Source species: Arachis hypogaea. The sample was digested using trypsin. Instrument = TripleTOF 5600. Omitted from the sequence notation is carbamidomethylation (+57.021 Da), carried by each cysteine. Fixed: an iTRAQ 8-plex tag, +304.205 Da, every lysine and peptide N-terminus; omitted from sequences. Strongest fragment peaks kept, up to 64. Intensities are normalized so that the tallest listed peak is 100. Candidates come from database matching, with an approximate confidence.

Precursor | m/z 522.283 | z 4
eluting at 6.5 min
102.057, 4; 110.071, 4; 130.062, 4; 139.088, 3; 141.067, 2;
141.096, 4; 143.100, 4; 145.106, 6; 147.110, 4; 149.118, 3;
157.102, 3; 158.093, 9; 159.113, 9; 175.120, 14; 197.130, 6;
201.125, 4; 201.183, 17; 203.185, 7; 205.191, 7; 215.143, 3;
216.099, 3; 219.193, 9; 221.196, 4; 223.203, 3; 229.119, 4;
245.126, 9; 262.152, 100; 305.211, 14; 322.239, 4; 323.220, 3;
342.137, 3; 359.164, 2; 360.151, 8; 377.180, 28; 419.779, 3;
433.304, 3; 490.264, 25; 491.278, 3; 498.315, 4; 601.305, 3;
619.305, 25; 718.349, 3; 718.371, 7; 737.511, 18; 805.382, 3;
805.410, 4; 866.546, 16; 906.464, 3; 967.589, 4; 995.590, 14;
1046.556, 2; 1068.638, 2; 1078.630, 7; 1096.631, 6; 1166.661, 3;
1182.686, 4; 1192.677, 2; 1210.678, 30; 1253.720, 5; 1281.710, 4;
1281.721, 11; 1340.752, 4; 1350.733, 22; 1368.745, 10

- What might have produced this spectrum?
  KEETNASVELN(deam)SR, near certain

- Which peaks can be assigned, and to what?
  175.120 y(1) | 262.152 y(2) | 377.180 y(3) | 490.264 y(4) | 619.305 y(5) | 718.371 y(6) | 805.410 y(7) | 737.511 b(1) | 866.546 b(2) | 995.590 b(3) | 1096.631 b(4) | 1210.678 b(5) | 1281.721 b(6) | 1368.745 b(7) | 158.093 y(1)-NH3 | 245.126 y(2)-NH3 | 359.164 y(3)-H2O | 360.151 y(3)-NH3 | 601.305 y(5)-H2O | 1078.630 b(4)-H2O | 1192.677 b(5)-H2O | 1350.733 b(7)-H2O | 967.589 a(3) | 1182.686 a(5) | 1253.720 a(6) | 1340.752 a(7) | 201.125 internal VE-CO | 216.099 internal TN | 229.119 internal VE | 305.211 tag ion

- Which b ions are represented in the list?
  b1, b2, b3, b4, b5, b6 and b7.

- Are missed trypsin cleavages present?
  1 skipped, after K1.

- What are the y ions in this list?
  y1, y2, y3, y4, y5, y6 and y7.